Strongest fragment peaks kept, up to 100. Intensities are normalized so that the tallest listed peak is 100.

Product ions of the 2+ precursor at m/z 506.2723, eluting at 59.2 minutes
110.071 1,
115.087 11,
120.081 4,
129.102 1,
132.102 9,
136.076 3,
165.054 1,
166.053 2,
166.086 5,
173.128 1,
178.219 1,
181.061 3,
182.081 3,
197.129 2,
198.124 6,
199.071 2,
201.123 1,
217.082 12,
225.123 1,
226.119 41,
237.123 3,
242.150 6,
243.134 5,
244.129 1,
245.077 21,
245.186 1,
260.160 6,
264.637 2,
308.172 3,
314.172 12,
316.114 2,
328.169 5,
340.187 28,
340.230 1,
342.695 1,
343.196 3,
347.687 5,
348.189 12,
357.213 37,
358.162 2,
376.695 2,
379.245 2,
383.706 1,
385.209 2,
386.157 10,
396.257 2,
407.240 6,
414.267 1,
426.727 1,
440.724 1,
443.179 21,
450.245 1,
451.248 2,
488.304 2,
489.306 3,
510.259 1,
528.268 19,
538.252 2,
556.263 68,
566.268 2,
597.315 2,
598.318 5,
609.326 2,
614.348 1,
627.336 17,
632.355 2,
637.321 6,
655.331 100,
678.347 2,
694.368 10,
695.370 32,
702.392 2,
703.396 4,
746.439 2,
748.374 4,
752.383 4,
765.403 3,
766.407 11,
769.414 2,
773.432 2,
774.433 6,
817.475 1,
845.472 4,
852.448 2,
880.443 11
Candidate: [Gln->pyro-Glu]-QHHGLVPQI (0.99)
Theoretical neutral mass: 1010.5298 Da
Precursor mass error: +0.3 ppm
Backbone bonds with an ion: 6 of 8
From protein: Stabilin-1 (STAB1, Q9NY15)
Protein's organism: Homo sapiens
Identified fragments: 655.331 = b6 | 556.263 = b5 | 226.119 = int. PQ | 357.213 = y3 | 340.187 = y3-NH3 | 443.179 = b4 | 528.268 = a5 | 627.336 = a6 | 880.443 = b8 | 386.157 = b3 | 132.102 = y1 | 198.124 = int. PQ-CO | 242.150 = y2-H2O | 260.160 = y2 | 637.321 = b6-H2O | 407.240 = int. HGLV | 243.134 = y2-NH3 | 328.169 = b6(2+) | 752.383 = b7 | 308.172 = int. HGL | 538.252 = b5-H2O | 376.695 = b7(2+) | 852.448 = a8 | 197.129 = int. VP | 358.162 = a3 | 110.071 = H immonium | 440.724 = b8(2+)
Further peaks fit a co-eluting peptide: DEAPFRQF/2 at m/z 505.24, with 166.086 = y1 | 245.077 = b2 | 316.114 = b3 | 450.245 = y3 | 597.315 = y4 | 694.368 = y5 | 765.403 = y6

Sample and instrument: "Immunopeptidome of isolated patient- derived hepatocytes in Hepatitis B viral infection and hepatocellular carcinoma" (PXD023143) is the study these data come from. This one is from Homo sapiens. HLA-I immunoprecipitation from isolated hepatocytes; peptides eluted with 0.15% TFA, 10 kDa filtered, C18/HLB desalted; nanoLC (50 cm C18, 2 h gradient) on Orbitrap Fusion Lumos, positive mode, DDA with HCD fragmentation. Conditions of this sample: extract: HLA-I bound peptides (immunoprecipitation). The workflow contained no protease digestion step. MS instrument: Orbitrap Fusion Lumos | fragmentation: HCD.